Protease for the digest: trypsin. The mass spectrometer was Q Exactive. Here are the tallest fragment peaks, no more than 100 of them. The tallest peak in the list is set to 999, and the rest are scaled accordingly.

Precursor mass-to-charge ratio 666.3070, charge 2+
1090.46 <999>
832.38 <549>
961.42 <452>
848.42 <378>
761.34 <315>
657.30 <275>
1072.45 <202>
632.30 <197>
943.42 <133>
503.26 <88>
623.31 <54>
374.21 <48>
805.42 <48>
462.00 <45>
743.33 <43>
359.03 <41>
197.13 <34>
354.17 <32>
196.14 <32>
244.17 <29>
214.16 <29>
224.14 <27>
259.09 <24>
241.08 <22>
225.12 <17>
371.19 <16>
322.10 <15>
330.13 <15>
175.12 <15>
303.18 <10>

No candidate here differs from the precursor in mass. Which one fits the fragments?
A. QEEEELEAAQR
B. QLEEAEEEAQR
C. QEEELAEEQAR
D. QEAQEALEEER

B: QLEEAEEEAQR.

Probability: 0.99
Assigned peaks:
1090.46 → y9
832.38 → y7
961.42 → y8
761.34 → y6
657.30 → prec-H2O++
1072.45 → y9-H2O
632.30 → y5
943.42 → y8-H2O
503.26 → y4
374.21 → y3
743.33 → y6-H2O
354.17 → b3-NH3
214.16 → a2
224.14 → b2-H2O
259.09 → int. EE
241.08 → int. EE-H2O
225.12 → b2-NH3
371.19 → b3
330.13 → int. EEA
175.12 → y1
303.18 → y2